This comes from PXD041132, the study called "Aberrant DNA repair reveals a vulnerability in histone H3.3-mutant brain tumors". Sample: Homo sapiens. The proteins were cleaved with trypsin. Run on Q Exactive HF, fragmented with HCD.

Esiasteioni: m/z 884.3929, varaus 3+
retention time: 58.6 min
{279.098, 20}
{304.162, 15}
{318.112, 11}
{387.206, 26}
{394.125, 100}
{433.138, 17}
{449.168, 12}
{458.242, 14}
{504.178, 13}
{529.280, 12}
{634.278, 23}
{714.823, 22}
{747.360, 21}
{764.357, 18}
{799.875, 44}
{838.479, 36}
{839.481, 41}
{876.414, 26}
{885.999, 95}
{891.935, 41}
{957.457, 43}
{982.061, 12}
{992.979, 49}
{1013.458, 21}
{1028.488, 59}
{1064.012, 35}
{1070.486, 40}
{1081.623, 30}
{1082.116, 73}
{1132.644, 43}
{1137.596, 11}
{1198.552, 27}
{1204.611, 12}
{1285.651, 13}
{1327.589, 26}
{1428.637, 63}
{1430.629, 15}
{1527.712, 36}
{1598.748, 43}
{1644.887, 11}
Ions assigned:
304.162: y(2) +ER
634.278: y(5) +SNE
747.360: y(6) +L
876.414: y(7) +E
1013.458: y(8) +H
1070.486: y(9) +G
1198.552: y(10) +Q
1327.589: y(11) +E
1428.637: y(12) +T
714.823: y(12)(2+)
1527.712: y(13) +V
764.357: y(13)(2+)
1598.748: y(14) +A
799.875: y(14)(2+)
891.935: y(15)(2+) +K[Propionyl]
957.457: y(16)(2+) +M
992.979: y(17)(2+) +A
1028.488: y(18)(2+) +A
1064.012: y(19)(2+) +A
279.098: b(2) +YD
394.125: b(3) +D
318.112: int. DMA
387.206: int. AMK[Propionyl]
433.138: int. DDMA
458.242: int. AAMK[Propionyl]
Putative peptide: YDDMAAAMK[Propionyl]AVTEQGHELSNEER
Confidence: 0.90
Chemical formula: C109H171N31O42S2; Intensity explained: 66%; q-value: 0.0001; Observed mass: 2650.157 Da; Stretches of unproven order: Y1-D2, S19-E21, E22-R23